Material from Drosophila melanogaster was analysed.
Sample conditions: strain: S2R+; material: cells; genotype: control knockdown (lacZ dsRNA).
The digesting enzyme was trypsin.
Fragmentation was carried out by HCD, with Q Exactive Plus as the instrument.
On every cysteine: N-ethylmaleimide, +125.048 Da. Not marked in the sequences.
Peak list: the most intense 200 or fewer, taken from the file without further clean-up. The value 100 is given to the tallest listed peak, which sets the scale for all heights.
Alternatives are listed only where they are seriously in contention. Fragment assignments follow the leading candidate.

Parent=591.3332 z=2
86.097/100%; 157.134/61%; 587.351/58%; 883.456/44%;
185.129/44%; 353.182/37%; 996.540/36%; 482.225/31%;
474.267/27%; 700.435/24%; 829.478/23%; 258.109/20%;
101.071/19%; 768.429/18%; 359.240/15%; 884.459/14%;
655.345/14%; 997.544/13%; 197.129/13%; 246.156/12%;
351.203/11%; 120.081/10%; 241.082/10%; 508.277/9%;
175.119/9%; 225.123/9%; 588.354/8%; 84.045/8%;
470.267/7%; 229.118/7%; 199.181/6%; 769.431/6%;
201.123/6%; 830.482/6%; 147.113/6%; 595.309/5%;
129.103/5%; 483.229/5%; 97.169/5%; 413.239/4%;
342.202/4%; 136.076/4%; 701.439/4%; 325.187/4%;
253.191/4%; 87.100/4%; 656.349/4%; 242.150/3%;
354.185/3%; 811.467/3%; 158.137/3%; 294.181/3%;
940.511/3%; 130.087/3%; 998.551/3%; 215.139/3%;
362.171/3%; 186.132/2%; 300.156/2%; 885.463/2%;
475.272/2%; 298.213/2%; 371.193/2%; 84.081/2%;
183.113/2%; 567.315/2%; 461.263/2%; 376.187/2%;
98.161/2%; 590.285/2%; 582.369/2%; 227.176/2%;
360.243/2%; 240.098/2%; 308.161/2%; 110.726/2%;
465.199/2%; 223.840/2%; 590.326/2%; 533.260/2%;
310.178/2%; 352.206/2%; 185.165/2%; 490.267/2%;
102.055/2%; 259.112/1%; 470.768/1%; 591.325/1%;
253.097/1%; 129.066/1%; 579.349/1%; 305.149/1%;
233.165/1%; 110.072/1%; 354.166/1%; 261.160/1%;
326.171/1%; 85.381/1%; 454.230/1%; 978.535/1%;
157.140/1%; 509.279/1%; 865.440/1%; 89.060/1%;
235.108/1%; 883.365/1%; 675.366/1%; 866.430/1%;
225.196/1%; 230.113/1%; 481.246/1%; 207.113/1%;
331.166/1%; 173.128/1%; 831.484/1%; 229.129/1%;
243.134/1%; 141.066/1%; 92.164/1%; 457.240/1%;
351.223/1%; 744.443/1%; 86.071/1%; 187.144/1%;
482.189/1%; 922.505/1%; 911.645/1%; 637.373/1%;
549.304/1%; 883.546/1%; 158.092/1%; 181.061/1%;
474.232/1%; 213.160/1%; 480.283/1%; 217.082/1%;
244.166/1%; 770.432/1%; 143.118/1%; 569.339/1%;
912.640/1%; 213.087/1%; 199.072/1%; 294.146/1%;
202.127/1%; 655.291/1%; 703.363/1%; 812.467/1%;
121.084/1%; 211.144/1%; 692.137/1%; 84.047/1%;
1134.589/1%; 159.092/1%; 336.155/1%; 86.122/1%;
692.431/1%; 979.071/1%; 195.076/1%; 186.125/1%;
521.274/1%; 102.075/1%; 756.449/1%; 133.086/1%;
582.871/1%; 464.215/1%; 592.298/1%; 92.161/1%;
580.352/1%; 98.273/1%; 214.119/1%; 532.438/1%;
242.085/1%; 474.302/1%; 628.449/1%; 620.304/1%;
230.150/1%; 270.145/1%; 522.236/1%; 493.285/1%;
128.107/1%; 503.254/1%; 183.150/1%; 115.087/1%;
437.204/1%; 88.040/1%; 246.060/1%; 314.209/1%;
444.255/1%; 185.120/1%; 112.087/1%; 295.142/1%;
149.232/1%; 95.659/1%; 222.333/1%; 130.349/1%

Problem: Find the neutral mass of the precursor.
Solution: 1180.652 Da = 2 × (m/z − 1.00728).

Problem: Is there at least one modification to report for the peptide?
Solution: Yes. Present: cyclisation to pyroglutamate on the N-terminus.

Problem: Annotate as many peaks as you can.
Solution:
- 175.119: y1 +R
- 246.156: y2 +A
- 359.240: y3 +I
- 474.267: y4 +D
- 587.351: y5 +L
- 294.181: y5²⁺
- 700.435: y6 +I
- 829.478: y7 +E
- 225.123: b2 +[-17.0265]-QL
- 353.182: b3 +Q
- 482.225: b4 +E
- 595.309: b5 +I
- 158.092: y1-NH3
- 229.129: y2-NH3
- 457.240: y4-NH3
- 569.339: y5-H2O
- 811.467: y7-H2O
- 940.511: y8-NH3
- 470.267: y8-H2O²⁺
- 207.113: b2-H2O
- 336.155: b3-NH3
- 464.215: b4-H2O
- 465.199: b4-NH3
- 84.045: a1
- 197.129: a2
- 325.187: a3
- 454.230: a4
- 567.315: a5
- 157.134: int(IA-CO)
- 185.129: int(IA)
- 199.181: int(IL-CO)
- 201.123: int(LD-CO)
- 215.139: int(EI-CO)
- 227.176: int(IL)
- 229.118: int(LD)
- 230.113: int(QE-CO)
- 240.098: int(QE-H2O)
- 242.150: int(LQ)
- 243.134: int(EI)
- 258.109: int(QE)
- 300.156: int(DIA)
- 342.202: int(ILD)
- 371.193: int(LQE)
- 413.239: int(LDIA)
- 86.097: imm(L/I)
- 88.040: imm(D)
- 101.071: imm(Q)
- 102.055: imm(E)
- 112.087: imm(R-NH3)
- 87.100: imm(L/I) iso1
- 102.075: imm(Q) iso1
- 158.137: int(IA-CO) iso1
- 186.132: int(IA) iso1
- 202.127: int(LD-CO) iso1
- 259.112: int(QE) iso1
- 354.185: b3 iso1
- 360.243: y3 iso1
- 470.768: y8-H2O²⁺ iso1
- 475.272: y4 iso1
- 483.229: b4 iso1
- 588.354: y5 iso1
- 701.439: y6 iso1
- 812.467: y7-H2O iso1
- 830.482: y7 iso1
- 831.484: y7 iso2

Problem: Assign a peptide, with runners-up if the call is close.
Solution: [-17.0265]-QLQEILDIAR [90%]